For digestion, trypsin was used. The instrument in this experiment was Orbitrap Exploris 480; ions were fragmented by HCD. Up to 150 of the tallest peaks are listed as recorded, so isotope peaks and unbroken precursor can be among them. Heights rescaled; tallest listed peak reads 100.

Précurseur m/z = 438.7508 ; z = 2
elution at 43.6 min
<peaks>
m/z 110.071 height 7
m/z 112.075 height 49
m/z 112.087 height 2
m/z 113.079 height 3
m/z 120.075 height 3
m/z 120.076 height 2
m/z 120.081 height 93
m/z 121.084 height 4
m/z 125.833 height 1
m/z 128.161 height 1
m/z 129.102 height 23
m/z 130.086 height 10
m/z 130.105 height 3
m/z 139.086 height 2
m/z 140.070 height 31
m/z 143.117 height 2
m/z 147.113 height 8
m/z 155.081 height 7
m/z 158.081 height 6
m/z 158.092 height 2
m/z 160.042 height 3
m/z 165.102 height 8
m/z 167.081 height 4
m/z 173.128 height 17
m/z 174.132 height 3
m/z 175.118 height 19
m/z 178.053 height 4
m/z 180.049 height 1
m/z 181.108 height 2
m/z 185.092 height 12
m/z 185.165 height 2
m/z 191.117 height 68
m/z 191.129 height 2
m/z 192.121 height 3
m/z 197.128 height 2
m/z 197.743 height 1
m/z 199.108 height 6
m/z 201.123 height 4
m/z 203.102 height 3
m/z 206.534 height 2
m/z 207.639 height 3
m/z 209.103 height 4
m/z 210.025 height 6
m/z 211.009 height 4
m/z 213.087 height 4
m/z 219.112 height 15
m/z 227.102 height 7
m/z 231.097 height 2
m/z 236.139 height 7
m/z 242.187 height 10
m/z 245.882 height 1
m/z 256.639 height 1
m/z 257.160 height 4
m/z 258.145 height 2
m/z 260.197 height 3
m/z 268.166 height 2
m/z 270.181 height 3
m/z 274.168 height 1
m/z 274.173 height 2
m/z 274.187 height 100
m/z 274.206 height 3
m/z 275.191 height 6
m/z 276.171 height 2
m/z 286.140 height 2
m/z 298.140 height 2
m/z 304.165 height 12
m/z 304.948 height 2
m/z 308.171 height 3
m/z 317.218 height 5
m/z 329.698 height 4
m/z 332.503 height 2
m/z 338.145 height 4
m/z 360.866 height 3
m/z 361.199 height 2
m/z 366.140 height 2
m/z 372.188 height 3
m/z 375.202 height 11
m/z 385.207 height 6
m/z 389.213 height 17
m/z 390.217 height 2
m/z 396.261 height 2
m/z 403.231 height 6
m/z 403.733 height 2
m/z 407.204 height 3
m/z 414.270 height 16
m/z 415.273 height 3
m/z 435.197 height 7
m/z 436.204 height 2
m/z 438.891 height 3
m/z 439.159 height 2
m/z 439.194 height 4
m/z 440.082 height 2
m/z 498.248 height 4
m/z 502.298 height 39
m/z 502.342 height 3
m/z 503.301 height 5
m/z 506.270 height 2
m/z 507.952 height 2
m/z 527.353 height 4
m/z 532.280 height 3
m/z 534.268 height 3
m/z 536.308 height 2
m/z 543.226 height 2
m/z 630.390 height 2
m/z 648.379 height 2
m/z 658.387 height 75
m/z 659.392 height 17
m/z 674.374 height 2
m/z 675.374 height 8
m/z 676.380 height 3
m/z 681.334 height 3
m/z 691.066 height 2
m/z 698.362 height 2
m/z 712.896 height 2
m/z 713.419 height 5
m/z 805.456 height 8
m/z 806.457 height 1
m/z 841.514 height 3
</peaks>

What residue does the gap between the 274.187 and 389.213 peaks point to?
The interval measures 115.026 and matches aspartate (D), residue mass 115.027.

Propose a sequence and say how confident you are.
AFK[+27.9949]IDVR, 90%

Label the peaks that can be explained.
274.19 y2, 120.08 imm. F, 658.39 y5, 191.12 a2, 502.30 y4, 175.12 y1, 659.39 y5 isotope, 389.21 y3, 219.11 b2, 304.17 FK[+27.9949] internal, 375.20 b3, 242.19 K[+27.9949]I-CO internal, 805.46 y6, 403.23 y6++, 385.21 K[+27.9949]ID internal, 275.19 y2 isotope, 503.30 y4 isotope, 257.16 y2-NH3, 121.08 imm. F isotope, 329.70 y5++, 372.19 y3-NH3, 192.12 a2 isotope, 270.18 K[+27.9949]I internal, 532.28 FK[+27.9949]ID internal, 112.09 imm. R-NH3, 390.22 y3 isotope, 276.17 FK[+27.9949]-CO internal, 158.09 y1-NH3, 403.73 y6++ isotope, 806.46 y6 isotope